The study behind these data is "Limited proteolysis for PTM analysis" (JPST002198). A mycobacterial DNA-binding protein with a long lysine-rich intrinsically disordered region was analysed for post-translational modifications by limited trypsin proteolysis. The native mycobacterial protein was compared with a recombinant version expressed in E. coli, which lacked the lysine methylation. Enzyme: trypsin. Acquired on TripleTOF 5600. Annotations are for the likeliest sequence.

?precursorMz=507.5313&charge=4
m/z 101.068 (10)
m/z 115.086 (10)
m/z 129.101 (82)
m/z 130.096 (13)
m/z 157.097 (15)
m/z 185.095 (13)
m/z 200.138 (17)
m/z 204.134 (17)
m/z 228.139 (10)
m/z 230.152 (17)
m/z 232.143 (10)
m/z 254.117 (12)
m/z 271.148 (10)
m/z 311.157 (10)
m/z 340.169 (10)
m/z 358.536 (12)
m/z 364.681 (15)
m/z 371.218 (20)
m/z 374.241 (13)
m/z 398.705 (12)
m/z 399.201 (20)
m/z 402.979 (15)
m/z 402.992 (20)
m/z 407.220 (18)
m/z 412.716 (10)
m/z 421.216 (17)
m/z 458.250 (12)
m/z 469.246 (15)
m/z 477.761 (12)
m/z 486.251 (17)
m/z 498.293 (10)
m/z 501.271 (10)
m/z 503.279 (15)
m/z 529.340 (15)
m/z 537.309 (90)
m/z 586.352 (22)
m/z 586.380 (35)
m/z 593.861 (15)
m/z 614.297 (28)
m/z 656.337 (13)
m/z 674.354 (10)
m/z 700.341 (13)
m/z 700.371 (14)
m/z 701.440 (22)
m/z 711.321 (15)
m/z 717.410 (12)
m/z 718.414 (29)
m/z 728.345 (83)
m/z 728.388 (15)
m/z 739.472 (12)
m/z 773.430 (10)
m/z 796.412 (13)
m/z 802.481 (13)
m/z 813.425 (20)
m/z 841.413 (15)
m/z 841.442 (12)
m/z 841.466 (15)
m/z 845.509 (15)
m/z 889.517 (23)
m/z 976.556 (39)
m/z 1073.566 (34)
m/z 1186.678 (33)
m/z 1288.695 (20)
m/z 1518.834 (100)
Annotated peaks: 537.309 y12++; 728.345 b8; 129.101 y1-H2O; 976.556 y11; 1186.678 y13; 614.297 b7; 889.517 y10; 701.440 y8; 486.251 b6; 421.216 b9++; 204.134 y2; 469.246 b10-NH3++; 364.681 b8++; 841.466 y18-H2O++; 503.279 p-NH3++++; 711.321 b8-NH3; 841.413 b9; 374.241 y4; 802.481 y9; 477.761 b10++; 458.250 a6; 358.536 y12+++; 271.148 b3
Interpretation: GGRGASQNIIPSSTGAAKAVGK (confidence 99%)
Modifications: none | Molecular formula: C84H147N29O29 | Mass error: +2.0 ppm | Share of listed intensity explained: 46% | Protein match: Glyceraldehyde-3-phosphate dehydrogenase A (gapA, P0A9B4) | Taxon: Escherichia coli | Precursor neutral mass: 2026.096 Da